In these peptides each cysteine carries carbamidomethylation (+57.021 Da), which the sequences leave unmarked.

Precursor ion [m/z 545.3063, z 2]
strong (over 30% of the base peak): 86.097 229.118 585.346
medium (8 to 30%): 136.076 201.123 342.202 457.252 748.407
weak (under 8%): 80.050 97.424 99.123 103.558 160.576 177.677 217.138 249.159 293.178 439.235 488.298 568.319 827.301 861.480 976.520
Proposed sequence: IDLYPGQRK
Confidence: very strong
Elemental formula: C49H80N14O14
Calculated monoisotopic mass: 1088.5978 Da
Precursor mass error: +0.2 ppm
Explained intensity: 89%
Protein: 30S ribosomal protein S9 (rps9p, A0A060HLY8)
Taxon: Nitrososphaera viennensis
Peak identities:
- 488.30: y4
- 585.35: y5
- 293.18: y5++
- 748.41: y6
- 976.52: y8
- 229.12: b2
- 342.20: b3
- 568.32: y5-NH3
- 201.12: a2
- 86.10: Imm-L/I
- 136.08: Imm-Y

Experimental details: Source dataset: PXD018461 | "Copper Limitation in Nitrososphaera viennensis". In terms of species, the sample is from Nitrososphaera viennensis EN76. The sample: strain: EN76; material: cells; treatment: copper limitation (TETA chelator); time: 13 days; extract: TRIzol protein extract. Protein digestion was performed with trypsin. The measurements were made on Q Exactive Plus. Processing: isotope clusters collapsed and converted to charge 1; other peaks left as measured.